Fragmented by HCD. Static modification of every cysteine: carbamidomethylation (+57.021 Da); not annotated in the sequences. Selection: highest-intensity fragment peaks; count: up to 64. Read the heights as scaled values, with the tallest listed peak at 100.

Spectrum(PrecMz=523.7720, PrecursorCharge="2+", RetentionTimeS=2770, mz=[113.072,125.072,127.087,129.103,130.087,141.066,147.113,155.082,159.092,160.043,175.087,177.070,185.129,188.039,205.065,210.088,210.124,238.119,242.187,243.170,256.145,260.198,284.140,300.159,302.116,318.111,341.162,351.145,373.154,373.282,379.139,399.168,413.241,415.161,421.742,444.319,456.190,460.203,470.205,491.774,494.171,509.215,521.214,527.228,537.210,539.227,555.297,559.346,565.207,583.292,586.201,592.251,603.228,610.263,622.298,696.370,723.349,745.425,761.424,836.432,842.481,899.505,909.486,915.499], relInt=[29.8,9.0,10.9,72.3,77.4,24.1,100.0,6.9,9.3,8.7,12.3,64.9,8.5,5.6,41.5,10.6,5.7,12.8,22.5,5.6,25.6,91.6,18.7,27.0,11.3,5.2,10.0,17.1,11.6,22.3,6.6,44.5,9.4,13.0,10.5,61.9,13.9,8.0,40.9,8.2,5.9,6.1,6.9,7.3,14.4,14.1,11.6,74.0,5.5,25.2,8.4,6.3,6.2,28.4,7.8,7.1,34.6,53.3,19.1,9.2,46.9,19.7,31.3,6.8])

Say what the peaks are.
127.087 internal GP-CO, 129.103 y1-H2O, 130.087 y1-NH3, 141.066 b2-CH4SO, 147.113 y1, 155.082 internal GP, 159.092 imm W, 177.070 a2, 185.129 internal AI, 205.065 b2, 238.119 b3-CH4SO, 242.187 y2-H2O, 243.170 y2-NH3, 256.145 internal PW-CO, 260.198 y2, 284.140 internal PW, 300.159 internal DAI, 302.116 b3, 341.162 internal GPW, 373.154 internal WDA, 373.282 y3, 399.168 internal PWD, 413.241 internal DAIL, 421.742 y7 2+, 444.319 y4, 456.190 internal GPWD, 470.205 internal PWDA, 491.774 prec-CH4SO 2+, 539.227 b5-CH4SO, 559.346 y5, 583.292 internal PWDAI, 603.228 b5, 610.263 b6-CH4SO, 696.370 internal PWDAIL, 723.349 b7-CH4SO, 745.425 y6, 836.432 b8-CH4SO, 842.481 y7, 899.505 y8

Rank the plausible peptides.
M[Oxidation]GPWDAILK [0.99]

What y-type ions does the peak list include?
y1, y2, y3, y4, y5, y6, y7 and y8.

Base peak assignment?
The signal at m/z 147.113 corresponds to y1, namely the last residue (K), charge 1+.